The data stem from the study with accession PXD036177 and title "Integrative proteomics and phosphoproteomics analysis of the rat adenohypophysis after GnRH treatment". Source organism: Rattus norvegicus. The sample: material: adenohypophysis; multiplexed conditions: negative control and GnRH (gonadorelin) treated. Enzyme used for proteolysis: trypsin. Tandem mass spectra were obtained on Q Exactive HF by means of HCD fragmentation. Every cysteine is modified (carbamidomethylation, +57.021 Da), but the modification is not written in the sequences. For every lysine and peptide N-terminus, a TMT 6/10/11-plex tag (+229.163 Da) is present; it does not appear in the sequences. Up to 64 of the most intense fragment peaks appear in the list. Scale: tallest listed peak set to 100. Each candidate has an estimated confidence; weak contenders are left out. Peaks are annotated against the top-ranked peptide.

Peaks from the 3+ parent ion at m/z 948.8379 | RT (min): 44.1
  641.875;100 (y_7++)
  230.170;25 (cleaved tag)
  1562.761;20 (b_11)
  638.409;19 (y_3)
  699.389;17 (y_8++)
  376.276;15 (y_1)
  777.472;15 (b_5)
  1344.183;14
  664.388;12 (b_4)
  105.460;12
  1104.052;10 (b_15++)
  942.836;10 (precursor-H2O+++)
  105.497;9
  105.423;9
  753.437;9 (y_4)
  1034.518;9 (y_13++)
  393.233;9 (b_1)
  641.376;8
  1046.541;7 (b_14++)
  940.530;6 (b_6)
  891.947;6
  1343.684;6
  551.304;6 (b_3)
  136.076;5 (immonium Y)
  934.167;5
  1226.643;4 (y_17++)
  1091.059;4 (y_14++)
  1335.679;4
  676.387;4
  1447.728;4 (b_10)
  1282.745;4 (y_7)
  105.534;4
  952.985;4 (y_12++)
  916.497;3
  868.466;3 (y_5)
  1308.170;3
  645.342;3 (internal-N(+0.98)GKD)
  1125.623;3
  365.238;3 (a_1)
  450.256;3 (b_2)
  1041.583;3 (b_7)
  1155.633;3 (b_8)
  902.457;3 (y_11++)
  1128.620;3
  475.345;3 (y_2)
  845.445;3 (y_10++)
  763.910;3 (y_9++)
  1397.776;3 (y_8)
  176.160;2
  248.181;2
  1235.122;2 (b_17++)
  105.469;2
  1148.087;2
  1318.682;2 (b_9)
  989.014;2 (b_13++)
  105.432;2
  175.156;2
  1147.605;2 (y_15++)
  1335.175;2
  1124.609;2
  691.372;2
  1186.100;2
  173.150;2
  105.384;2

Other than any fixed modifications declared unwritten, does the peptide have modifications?
Yes. Modification(s): deamidation on N11.

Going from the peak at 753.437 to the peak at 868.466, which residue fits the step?
The difference is 115.029, which corresponds to aspartate (D), residue mass 115.027.

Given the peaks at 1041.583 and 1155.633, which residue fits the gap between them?
The gap comes to 114.050. The residue that fits is asparagine (N), residue mass 114.043.

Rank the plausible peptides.
YGTLIYTNYEN(+0.98)GKDDYVK
Confidence in the match: 99%
Runners-up: none

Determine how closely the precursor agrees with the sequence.
m/z (calc) = 948.8352; error = +2.8 ppm.

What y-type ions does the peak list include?
y1, y2, y3, y4, y5, y7, y8, y9, y10, y11, y12, y13, y14, y15 and y17.

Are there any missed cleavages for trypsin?
1, on the C-terminal side of K13.